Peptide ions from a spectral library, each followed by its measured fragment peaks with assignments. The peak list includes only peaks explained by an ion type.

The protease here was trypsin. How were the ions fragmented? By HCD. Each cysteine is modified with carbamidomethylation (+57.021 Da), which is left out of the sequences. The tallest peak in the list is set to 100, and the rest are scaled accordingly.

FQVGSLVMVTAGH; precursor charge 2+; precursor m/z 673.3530
x=156.077 y=35 "y1", x=173.129 y=11 "SL-CO internal", x=183.113 y=6 "SL-H2O internal", x=200.139 y=9 "QV-CO internal", x=201.124 y=10 "SL internal",
x=212.104 y=10 "TAG-H2O internal", x=213.099 y=24 "y2", x=228.135 y=8 "QV internal", x=230.115 y=4 "TAG internal", x=244.130 y=4 "VGS internal",
x=259.109 y=26 "b2-NH3", x=276.134 y=100 "b2", x=284.135 y=15 "y3", x=285.158 y=5 "QVG internal", x=330.184 y=8 "VMV internal",
x=357.214 y=6 "VGSL internal", x=375.203 y=4 "b3", x=385.184 y=34 "y4", x=484.255 y=20 "y5", x=615.293 y=28 "y6",
x=714.366 y=16 "y7", x=827.448 y=4 "y8", x=971.508 y=31 "y10", x=1070.553 y=27 "y11"
Reliability: firm

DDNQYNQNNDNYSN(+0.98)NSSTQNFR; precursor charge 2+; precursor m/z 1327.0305
x=231.062 y=18 "b2", x=243.110 y=41 "NQ internal", x=322.188 y=47 "y2", x=436.232 y=47 "y3", x=456.139 y=27 "b4-NH3",
x=473.165 y=44 "b4", x=564.292 y=29 "y4", x=636.226 y=30 "b5", x=665.337 y=30 "y5", x=752.374 y=48 "y6",
x=839.393 y=65 "y7", x=878.327 y=24 "b7", x=936.412 y=16 "y8-NH3", x=953.444 y=62 "y8", x=1068.479 y=52 "y9",
x=1155.508 y=100 "y10", x=1318.588 y=26 "y11", x=1432.632 y=28 "y12", x=1433.627 y=39 "y12 iso1", x=1547.639 y=26 "y13",
x=1661.691 y=34 "y14", x=1775.720 y=40 "y15", x=1885.756 y=19 "y16-H2O", x=2000.772 y=28 "y17-NH3", x=2017.812 y=59 "y17"
Reliability: good